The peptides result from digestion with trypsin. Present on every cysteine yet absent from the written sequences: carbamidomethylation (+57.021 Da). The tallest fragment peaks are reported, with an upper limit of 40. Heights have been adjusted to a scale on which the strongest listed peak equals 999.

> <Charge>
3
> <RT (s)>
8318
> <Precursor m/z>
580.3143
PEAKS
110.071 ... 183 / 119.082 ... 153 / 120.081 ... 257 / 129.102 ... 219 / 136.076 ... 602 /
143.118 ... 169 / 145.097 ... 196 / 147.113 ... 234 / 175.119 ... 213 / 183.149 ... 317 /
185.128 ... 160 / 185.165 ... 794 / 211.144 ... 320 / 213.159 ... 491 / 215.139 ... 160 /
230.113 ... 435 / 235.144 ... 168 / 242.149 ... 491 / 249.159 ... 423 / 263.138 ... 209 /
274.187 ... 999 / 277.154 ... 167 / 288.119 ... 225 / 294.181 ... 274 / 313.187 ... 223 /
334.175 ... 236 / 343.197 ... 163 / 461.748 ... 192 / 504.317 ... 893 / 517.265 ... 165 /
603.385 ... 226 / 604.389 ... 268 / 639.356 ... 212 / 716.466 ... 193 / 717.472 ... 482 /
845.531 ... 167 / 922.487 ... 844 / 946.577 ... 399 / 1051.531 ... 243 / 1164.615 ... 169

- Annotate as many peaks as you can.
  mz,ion
175.119,y1
274.187,y2
639.356,y5
922.487,y7
461.748,y7^2
1051.531,y8
1164.615,y9
242.149,b3
313.187,b4
517.265,y8-18^2
334.175,int. AVY
110.071,imm(H)
136.076,imm(Y)

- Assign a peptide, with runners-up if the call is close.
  {"GAIAVYIEPWHIDVR": 0.95}

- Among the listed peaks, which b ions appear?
  b3 and b4.

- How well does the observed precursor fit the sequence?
  The theoretical m/z is 580.3140, which gives an error of +0.5 ppm.